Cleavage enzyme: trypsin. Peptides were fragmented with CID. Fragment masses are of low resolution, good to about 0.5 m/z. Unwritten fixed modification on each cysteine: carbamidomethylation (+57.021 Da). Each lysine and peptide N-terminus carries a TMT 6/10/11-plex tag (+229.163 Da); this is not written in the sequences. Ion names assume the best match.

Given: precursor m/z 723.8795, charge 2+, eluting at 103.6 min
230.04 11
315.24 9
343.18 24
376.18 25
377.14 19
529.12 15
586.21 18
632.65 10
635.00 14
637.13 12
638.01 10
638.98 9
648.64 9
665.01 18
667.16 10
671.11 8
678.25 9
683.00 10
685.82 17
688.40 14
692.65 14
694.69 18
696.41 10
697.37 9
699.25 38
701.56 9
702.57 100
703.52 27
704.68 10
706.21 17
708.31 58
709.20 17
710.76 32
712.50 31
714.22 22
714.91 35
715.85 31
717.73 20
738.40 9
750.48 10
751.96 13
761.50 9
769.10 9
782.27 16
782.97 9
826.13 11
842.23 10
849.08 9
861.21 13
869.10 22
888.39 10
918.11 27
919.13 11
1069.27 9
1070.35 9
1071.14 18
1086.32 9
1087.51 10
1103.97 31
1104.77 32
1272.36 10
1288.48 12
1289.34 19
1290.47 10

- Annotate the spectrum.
  315.24: a1
343.18: b1
529.12: b2
586.21: b3
665.01: y5
714.91: p-H2O²⁺
782.27: b5
861.21: y7
918.11: y8
919.13: y8 iso1
1086.32: b8
1272.36: b9

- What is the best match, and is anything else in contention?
  LWGPVSGCWR 99%